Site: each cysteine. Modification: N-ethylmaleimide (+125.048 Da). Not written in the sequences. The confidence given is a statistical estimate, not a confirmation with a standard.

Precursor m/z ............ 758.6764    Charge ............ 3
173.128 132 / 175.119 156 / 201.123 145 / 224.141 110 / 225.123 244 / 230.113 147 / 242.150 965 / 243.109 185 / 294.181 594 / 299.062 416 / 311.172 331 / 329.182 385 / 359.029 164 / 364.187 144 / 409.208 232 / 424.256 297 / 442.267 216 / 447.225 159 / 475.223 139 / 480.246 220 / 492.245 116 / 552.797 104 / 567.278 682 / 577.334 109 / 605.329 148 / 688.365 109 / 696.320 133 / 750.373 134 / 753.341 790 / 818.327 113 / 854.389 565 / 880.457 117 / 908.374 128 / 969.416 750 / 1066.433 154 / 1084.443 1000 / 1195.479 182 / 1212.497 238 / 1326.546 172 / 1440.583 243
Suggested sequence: IQSLYTQNNQDDTGESADFK
Confidence: 99%
Other contenders: none
PTMs: none | Chemical formula: C95H144N26O39 | Backbone bonds with an ion: 16 of 19 | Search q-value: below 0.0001 | Protein: GH16847p (Tbc1d8-9, Q9VP46) | Location: 113-132 | Observed mass: 2273.007 Da | Residues whose order the peaks leave open: I1-Q2, T6-Q7, F19-K20
Peak annotations: 173.128: internal SL-CO, 201.123: internal SL, 224.141: b2-H2O, 225.123: b2-NH3, 230.113: internal TQ, 242.150: b2, 243.109: internal QN, 294.181: y2, 311.172: b3-H2O, 329.182: b3, 364.187: internal SLY, 409.208: y3, 424.256: b4-H2O, 442.267: b4, 480.246: y4, 492.245: internal QSLY, 567.278: y5, 577.334: a5, 605.329: b5, 688.365: b6-H2O, 696.320: y6, 753.341: y7, 854.389: y8, 908.374: y16-NH3++, 969.416: y9, 1066.433: y10-H2O, 1084.443: y10, 1195.479: y11-NH3, 1212.497: y11, 1326.546: y12, 1440.583: y13

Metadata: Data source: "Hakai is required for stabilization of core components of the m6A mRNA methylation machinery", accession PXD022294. Source organism: Drosophila melanogaster. Sample details: strain: S2R+; material: cells; genotype: control knockdown (lacZ dsRNA). The proteins had been digested by trypsin. Fragmentation: HCD; instrument: Q Exactive Plus.